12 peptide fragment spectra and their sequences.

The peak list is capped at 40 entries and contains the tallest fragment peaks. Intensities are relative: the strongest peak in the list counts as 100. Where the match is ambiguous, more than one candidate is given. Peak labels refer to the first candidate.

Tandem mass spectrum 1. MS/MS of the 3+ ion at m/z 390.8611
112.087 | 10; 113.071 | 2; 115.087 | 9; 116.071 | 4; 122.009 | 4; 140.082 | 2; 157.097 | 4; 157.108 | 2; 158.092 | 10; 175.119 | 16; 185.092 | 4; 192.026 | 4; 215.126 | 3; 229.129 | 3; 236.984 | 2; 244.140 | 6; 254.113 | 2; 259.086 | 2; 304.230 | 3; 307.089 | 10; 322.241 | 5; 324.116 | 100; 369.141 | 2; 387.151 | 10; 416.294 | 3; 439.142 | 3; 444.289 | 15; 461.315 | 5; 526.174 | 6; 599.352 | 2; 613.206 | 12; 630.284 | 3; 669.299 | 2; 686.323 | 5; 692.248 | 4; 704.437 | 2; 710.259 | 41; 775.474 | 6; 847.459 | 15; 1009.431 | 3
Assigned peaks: y1 +R 175.119, y2 +C[+45.9877] 324.116, y3 +D 439.142, y4 +S 526.174, y5 +S 613.206, y6 +P 710.259, b1 +[+304.2071]-R 461.315, b5 847.459, y1-H2O 157.108, y1-NH3 158.092, y2-NH3 307.089, y6-H2O 692.248, PS-CO internal 157.097, PS internal 185.092, PSSD internal 387.151, immonium R-NH3 112.087
Leading candidate: [+304.2071]-RPSSDC[+45.9877]R
Conf.: probable

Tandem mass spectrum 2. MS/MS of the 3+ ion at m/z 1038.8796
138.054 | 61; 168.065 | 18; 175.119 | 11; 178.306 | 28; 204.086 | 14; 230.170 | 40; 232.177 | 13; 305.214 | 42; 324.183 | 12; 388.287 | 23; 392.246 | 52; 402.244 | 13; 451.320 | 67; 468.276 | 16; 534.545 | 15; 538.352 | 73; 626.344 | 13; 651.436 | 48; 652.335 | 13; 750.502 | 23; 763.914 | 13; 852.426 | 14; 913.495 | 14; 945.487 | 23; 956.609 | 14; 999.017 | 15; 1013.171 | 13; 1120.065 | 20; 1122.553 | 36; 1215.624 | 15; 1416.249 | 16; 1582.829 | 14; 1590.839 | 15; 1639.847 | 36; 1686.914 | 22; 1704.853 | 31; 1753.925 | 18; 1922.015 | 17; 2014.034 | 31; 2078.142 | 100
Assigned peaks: y1 +K[TMTpro] 451.320, y2 +S 538.352, y3 +I 651.436, y4 +V 750.502, b1 +[TMTpro]-S 392.246, b3 +EM 652.335, b9^2+ 852.426, b9-CH4SO 1639.847, whole tag 305.214
Leading candidate: [TMTpro]-SEMK[TMTpro]M[Oxidation]EIDDLASNM[Oxidation]EVISK[TMTpro]
Conf.: probable
Share of listed intensity explained: 34%

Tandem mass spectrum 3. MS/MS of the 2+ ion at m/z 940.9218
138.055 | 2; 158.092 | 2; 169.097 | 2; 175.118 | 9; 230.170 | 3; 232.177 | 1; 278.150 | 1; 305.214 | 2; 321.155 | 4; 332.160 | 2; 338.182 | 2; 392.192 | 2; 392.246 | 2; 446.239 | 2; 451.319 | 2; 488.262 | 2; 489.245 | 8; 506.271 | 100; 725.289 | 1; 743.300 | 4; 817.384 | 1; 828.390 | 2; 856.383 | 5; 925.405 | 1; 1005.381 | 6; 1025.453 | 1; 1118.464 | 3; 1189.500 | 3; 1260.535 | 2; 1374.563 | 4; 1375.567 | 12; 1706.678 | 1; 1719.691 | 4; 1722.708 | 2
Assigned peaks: y1 +R 175.118, y2 +Y 338.182, y4 +PA 506.271, y9 1025.453, y12 +C[+45.9877]SL 1374.563, b1 +[+304.2071]-S 392.246, b4 +DC[+45.9877]S 743.300, b5 +L 856.383, b6 +C[+45.9877] 1005.381, b7 +L 1118.464, b8 +A 1189.500, b9 +A 1260.535, b10 +D 1375.567, y1-NH3 158.092, y2-NH3 321.155, y3-NH3 392.192, y4-H2O 488.262, y4-NH3 489.245, b4-H2O 725.289, a5 828.390, PA internal 169.097, PAY internal 332.160, whole tag 305.214
Leading candidate: [+304.2071]-SDC[+45.9877]SLC[+45.9877]LAADPAYR
Conf.: probable

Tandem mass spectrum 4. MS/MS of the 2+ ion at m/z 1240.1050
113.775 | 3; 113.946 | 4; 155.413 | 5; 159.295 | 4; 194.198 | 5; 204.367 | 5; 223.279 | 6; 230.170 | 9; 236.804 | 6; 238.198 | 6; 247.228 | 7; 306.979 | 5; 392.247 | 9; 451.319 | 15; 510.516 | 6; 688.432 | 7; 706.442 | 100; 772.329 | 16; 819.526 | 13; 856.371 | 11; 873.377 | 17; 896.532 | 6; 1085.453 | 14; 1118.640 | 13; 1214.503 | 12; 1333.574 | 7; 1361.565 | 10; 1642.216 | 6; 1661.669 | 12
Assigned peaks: y1 +K[+304.2071] 451.319, y4 +PGT 706.442, y5 +I 819.526, y8 +PSD 1118.640, b1 +[+304.2071]-S 392.247, b5 772.329, b6 +T 873.377, b8 +PD 1085.453, b9 +E 1214.503, b10 +F 1361.565, y4-H2O 688.432, a10 1333.574
Leading candidate: [+304.2071]-SC[+45.9877]GSSTPDEFPSDIPGTK[+304.2071]
Conf.: probable

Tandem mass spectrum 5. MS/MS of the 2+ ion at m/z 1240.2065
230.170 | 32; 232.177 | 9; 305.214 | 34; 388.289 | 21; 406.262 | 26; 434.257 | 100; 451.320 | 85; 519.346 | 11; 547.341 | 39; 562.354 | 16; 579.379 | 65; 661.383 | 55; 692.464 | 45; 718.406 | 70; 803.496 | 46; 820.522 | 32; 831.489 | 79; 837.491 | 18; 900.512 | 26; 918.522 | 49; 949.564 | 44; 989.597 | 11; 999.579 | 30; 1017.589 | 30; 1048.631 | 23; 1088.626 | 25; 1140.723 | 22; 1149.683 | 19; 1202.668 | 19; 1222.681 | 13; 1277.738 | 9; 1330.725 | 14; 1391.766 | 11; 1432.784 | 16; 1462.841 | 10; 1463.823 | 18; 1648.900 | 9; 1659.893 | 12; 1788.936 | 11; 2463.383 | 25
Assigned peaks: y1 +K[TMTpro] 451.320, y2 +Q 579.379, y3 +L 692.464, y4 +Q 820.522, y5 +E 949.564, y6 +V 1048.631, y7 +T 1149.683, y8 +Q 1277.738, b1 +[TMTpro]-E 434.257, b2 +I 547.341, b3 +N 661.383, b4 +G 718.406, b5 +I 831.489, b6 +S 918.522, b7 +V 1017.589, b8 +A 1088.626, b9 +N 1202.668, b10 +Q 1330.725, b13 +TVE 1659.893, y2-NH3 562.354, y4-NH3 803.496, b6-H2O 900.512, b7-H2O 999.579, a1 406.262, a2 519.346, a7 989.597, whole tag 305.214
Leading candidate: [TMTpro]-EINGISVANQTVEQLQK[TMTpro]
Conf.: confident
Share of listed intensity explained: 82%

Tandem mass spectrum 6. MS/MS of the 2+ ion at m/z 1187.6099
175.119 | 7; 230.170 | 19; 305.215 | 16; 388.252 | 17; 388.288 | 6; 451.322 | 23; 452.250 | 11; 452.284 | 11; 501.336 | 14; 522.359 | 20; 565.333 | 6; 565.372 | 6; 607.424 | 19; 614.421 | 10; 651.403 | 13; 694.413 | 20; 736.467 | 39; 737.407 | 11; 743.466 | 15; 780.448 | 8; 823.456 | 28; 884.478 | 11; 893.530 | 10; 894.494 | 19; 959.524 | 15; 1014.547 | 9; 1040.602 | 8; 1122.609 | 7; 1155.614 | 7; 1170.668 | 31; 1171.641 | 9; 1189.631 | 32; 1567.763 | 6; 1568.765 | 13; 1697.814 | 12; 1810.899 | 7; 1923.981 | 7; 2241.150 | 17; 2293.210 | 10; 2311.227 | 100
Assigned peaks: y1 +R 175.119, y2 +K[TMTpro] 607.424, y3 +E 736.467, y5 +YD 1014.547, y10 1567.763, b1 +[TMTpro]-M[Oxidation] 452.250, b2 +L 565.333, b2-CH4SO 501.336, b3-CH4SO 614.421, b4-CH4SO 743.466, b7-CH4SO 1122.609, prec-CH4SO^2+ 1155.614, whole tag 305.215
Leading candidate: [TMTpro]-M[Oxidation]LLEYTDSSYDEK[TMTpro]R
Conf.: probable
Share of listed intensity explained: 25%

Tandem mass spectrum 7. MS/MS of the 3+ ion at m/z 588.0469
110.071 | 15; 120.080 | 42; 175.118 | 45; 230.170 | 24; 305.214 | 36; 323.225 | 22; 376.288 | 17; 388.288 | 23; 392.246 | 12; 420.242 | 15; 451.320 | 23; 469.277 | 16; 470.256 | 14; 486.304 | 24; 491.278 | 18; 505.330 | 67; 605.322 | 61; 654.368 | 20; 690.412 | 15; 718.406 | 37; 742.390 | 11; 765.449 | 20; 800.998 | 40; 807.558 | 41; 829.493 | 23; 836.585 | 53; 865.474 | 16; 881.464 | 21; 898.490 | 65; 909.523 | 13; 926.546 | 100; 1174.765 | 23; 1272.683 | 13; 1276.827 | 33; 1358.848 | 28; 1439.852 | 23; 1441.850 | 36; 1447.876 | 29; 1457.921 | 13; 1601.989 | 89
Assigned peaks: y1 +R 175.118, y4 +PTI 486.304, y7 +PFV 829.493, y8 +P 926.546, y9 +K[TMTpro] 1358.848, b2 +[TMTpro]-VK[TMTpro] 836.585, b6 1276.827, y4-NH3 469.277, y8-NH3 909.523, a1 376.288, immonium F 120.080, whole tag 305.214
Leading candidate: [TMTpro]-VK[TMTpro]PPFVPTIR
Conf.: confident
Share of listed intensity explained: 35%

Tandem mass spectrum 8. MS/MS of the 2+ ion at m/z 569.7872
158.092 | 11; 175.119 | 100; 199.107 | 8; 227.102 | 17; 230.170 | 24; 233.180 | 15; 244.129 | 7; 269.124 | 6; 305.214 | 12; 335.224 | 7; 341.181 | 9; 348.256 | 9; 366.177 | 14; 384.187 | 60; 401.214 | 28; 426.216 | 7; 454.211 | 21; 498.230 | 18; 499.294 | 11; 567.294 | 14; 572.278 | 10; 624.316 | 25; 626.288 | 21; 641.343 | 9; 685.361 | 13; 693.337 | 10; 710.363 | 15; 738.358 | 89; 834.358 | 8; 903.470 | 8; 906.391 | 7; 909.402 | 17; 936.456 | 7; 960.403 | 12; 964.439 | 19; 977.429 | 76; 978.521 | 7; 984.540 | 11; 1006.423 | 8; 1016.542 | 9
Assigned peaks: y1 +R 175.119, y3 +PE 401.214, y5 +GN 572.278, y6 +L 685.361, b1 +[+304.2071]-C[+45.9877] 454.211, b2 +L 567.294, b3 +G 624.316, b4 +N 738.358, y1-NH3 158.092, y3-NH3 384.187, y4-NH3 498.230, a1 426.216, a4 710.363, PE-CO internal 199.107, PE internal 227.102, GNP internal 269.124, whole tag 305.214
Leading candidate: [+304.2071]-C[+45.9877]LGNPER
Conf.: probable

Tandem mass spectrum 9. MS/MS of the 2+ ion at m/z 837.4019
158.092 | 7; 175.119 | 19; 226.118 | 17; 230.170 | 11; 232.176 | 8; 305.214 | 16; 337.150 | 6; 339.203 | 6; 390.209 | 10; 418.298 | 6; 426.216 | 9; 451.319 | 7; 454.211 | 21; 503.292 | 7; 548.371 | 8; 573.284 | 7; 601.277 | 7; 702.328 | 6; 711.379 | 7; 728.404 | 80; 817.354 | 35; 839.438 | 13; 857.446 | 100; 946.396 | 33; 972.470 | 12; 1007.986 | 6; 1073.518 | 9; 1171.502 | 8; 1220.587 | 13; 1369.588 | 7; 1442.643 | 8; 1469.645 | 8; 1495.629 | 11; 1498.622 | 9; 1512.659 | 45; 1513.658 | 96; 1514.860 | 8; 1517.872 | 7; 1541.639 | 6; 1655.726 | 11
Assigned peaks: y1 +R 175.119, y3 +QS 390.209, y4 +L 503.292, y6 +PQ 728.404, y7 +E 857.446, y8 +D 972.470, y9 +T 1073.518, y10 +F 1220.587, b1 +[+304.2071]-C[+45.9877] 454.211, b2 +F 601.277, b3 +T 702.328, b4 +D 817.354, b5 +E 946.396, b7 +PQ 1171.502, y1-NH3 158.092, y6-NH3 711.379, y7-H2O 839.438, a1 426.216, a2 573.284, PQ internal 226.118, PQL internal 339.203, whole tag 305.214
Leading candidate: [+304.2071]-C[+45.9877]FTDEPQLQSR
Conf.: probable

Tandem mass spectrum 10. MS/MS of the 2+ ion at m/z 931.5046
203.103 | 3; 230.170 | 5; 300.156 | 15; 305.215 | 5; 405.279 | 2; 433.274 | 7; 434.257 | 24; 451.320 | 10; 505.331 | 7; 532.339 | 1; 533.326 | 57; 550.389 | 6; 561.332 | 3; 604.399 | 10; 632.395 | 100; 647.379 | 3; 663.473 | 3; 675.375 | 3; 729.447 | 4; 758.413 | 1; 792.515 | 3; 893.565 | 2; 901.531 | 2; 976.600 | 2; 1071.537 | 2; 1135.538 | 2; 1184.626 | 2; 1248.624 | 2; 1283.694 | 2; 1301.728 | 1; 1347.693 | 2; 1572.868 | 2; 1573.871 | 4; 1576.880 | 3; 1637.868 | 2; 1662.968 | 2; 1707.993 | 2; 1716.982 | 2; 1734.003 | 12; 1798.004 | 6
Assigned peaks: y1 +K[TMTpro] 451.320, y2 +V 550.389, y3 +I 663.473, y4 +E 792.515, y5 +T 893.565, b1 +[TMTpro]-Q 433.274, b2 +Q 561.332, b3 +N 675.375, y6-CH4SO 976.600, b4-CH4SO 758.413, b7-CH4SO 1135.538, b8-CH4SO 1248.624, b9-CH4SO 1347.693, a1 405.279, a3 647.379, whole tag 305.215
Leading candidate: [TMTpro]-QQNM[Oxidation]M[Oxidation]TEIVK[TMTpro]
Conf.: probable
Share of listed intensity explained: 17%

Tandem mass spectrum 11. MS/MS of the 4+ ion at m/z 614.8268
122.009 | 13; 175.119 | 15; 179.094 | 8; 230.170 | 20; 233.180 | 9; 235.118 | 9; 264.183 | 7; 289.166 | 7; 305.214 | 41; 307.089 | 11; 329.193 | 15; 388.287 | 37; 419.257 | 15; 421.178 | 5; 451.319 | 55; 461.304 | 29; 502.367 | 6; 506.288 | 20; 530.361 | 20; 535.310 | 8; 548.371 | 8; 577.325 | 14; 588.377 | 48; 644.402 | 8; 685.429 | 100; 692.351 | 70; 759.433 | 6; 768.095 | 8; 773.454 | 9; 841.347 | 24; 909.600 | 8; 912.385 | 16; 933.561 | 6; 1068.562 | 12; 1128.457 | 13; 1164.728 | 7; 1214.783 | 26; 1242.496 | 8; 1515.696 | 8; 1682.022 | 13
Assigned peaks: y1 +K[+304.2071] 451.319, y2 +H 588.377, y3 +P 685.429, y5 +PK[+304.2071] 1214.783, b1 +[+304.2071]-N 419.257, b2 +S 506.288, b3 +A 577.325, b4 +D 692.351, b5 +C[+45.9877] 841.347, b6 +A 912.385, b8 +TD 1128.457, b9 +N 1242.496, PH internal 235.118, PK[+304.2071]-CO internal 502.367, PK[+304.2071] internal 530.361, NPK[+304.2071] internal 644.402, DNPK[+304.2071] internal 759.433, whole tag 305.214
Leading candidate: [+304.2071]-NSADC[+45.9877]ATDNPK[+304.2071]PHK[+304.2071]
Conf.: probable

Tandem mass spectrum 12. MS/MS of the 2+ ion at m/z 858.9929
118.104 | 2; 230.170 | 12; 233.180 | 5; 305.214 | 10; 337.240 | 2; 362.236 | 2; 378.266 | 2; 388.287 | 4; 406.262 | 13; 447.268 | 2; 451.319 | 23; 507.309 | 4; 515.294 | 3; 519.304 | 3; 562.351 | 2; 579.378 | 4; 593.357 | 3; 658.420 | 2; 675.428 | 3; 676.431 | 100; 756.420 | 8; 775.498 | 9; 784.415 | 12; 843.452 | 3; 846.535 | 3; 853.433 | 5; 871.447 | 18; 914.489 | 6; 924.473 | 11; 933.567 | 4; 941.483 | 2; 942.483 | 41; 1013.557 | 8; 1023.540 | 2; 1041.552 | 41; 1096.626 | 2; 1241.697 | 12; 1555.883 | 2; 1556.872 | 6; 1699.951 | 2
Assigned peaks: y1 +K[TMTpro] 451.319, y2 +Q 579.378, y3 +P 676.431, y4 +V 775.498, y5 +A 846.535, y6 +S 933.567, y7 +Y 1096.626, b1 +[TMTpro]-T 406.262, b2 +T 507.309, b4 +NY 784.415, b5 +S 871.447, b6 +A 942.483, b7 +V 1041.552, y2-NH3 562.351, y3-H2O 658.420, b5-H2O 853.433, b6-H2O 924.473, b7-H2O 1023.540, a1 378.266, a3 593.357, a4 756.420, a5 843.452, a6 914.489, a7 1013.557, whole tag 305.214
Leading candidate: [TMTpro]-TTNYSAVPQK[TMTpro]
Conf.: confident
Share of listed intensity explained: 84%

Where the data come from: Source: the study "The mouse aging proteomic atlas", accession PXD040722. Sample from Mus musculus. Proteomic atlas of aging across eight mouse tissues (aorta, brain, heart, kidney, liver, lung, gastrocnemius muscle, abdominal skin) from male mice aged 6, 15, 24 and 30 months, with 4 biological replicates per age. Whole-tissue lysates and, for five tissues, a low-soluble protein-enriched fraction were analysed with TMT16plex labelling, so each multiplexed run combines all ages. For digestion, trypsin was used. The instrument in this experiment was Orbitrap Fusion Lumos.